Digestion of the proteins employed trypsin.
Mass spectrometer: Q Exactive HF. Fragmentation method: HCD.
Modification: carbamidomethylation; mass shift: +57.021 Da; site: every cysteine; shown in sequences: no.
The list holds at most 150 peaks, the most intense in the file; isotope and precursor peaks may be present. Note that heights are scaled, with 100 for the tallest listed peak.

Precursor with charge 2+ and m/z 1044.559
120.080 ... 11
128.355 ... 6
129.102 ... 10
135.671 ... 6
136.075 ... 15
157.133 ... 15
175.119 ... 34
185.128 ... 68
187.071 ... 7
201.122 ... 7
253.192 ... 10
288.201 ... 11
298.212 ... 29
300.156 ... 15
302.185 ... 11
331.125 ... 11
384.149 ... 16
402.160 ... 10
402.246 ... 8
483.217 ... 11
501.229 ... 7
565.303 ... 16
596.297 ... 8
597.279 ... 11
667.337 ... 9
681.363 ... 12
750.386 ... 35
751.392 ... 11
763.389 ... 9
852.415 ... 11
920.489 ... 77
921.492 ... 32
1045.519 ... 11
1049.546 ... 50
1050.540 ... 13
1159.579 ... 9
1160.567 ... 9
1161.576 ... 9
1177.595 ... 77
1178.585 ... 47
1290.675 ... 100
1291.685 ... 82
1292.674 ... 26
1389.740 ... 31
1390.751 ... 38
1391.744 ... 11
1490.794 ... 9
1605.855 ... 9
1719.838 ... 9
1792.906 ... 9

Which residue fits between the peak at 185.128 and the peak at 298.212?
Between the peaks lies a gap of 113.084, matching leucine or isoleucine (L/I), for which the residue mass is 113.084.

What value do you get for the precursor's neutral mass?
2087.103 Da; that is (m/z − 1.00728) times 2.

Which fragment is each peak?
imm. Y = 136.08 | a2+ = 157.13 | y1+ = 175.12 | b2+ = 185.13 | internal-AD = 187.07 | internal-TV = 201.12 | y2+ = 288.20 | b3+ = 298.21 | internal-IAD = 300.16 | internal-DNT = 331.13 | internal-ADNT = 402.16 | y3+ = 402.25 | y4+ = 565.30 | b7-H2O+ = 681.36 | y6+ = 750.39 | y6+ isotope = 751.39 | y8+ = 920.49 | y8+ isotope = 921.49 | y9+ = 1049.55 | y10-H2O+ = 1159.58 | y10-NH3+ = 1160.57 | y10-NH3+ isotope = 1161.58 | y10+ = 1177.60 | y11+ = 1290.68 | y11+ isotope = 1291.69 | y12+ = 1389.74 | y12+ isotope = 1390.75 | y12+ 2nd isotope = 1391.74 | y13+ = 1490.79 | y15+ = 1719.84

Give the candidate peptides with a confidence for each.
IAIADNTVIQEGLGQYNIR
P(correct): 99%
Other candidates: none found

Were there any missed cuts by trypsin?
No missed sites.